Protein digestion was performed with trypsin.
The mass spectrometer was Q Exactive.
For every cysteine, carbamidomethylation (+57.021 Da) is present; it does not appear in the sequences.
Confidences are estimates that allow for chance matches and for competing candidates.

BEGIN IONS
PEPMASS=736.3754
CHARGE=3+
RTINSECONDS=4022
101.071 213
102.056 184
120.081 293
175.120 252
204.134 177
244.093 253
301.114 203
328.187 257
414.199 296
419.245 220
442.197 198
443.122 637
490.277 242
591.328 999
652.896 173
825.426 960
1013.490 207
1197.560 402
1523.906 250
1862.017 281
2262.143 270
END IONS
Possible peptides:
  LGQDLVVSPTNEESFTALMR (90%)
Molecular formula: C95H155N25O33S
Mass error: +4.7 ppm
Bond coverage: 7 of 19
From protein: Proline--tRNA ligase (proS, A0AA87NRP9)
Protein positions: 100-119
Neutral mass: 2206.104 Da
Matched peaks: 101.07: immonium Q; 102.06: immonium E; 120.08: immonium F; 175.12: y1; 244.09: int. QD; 301.11: int. GQD; 328.19: int. DLV; 414.20: b4; 419.25: y3; 442.20: int. PTNE; 490.28: y4; 591.33: y5; 825.43: y7; 1197.56: y10